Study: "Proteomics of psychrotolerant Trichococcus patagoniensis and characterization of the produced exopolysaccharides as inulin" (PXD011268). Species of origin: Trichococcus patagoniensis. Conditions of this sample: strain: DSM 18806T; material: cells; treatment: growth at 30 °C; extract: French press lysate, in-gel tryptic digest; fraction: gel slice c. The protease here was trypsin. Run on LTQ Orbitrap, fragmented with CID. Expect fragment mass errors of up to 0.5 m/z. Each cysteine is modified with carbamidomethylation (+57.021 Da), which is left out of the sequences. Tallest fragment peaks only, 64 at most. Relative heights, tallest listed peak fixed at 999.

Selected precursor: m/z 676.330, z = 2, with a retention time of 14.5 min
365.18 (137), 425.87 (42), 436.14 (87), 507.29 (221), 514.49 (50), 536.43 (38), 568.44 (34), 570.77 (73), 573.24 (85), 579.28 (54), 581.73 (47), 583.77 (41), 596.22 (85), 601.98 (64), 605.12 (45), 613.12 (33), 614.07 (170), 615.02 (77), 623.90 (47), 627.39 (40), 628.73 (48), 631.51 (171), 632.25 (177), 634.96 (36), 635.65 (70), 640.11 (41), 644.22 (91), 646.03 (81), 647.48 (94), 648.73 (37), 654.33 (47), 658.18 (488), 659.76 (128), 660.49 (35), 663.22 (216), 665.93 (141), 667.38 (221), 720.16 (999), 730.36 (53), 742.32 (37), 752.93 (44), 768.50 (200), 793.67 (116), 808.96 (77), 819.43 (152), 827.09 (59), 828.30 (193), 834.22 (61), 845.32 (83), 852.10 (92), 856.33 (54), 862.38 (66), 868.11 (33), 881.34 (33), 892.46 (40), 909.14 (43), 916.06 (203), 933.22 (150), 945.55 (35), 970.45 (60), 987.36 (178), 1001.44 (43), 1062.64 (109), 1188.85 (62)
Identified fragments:
y3: 365.18
y4: 436.14
y5: 507.29
y7: 663.22
y8: 720.16
y9: 819.43
y10: 933.22
y11: 1062.64
b6: 632.25
b9: 845.32
b11: 987.36
b6-H2O: 614.07
b9-NH3: 828.30
b11-NH3: 970.45
p-H2O++: 667.38
b6-H2O isotope: 615.02
Peptide matches:
#1 STTENVGGVAAM(+15.99)AK	99%
Modified residues: oxidation on M12 | Theoretical neutral mass: 1350.6449 Da | Backbone bonds with an ion: 8 of 13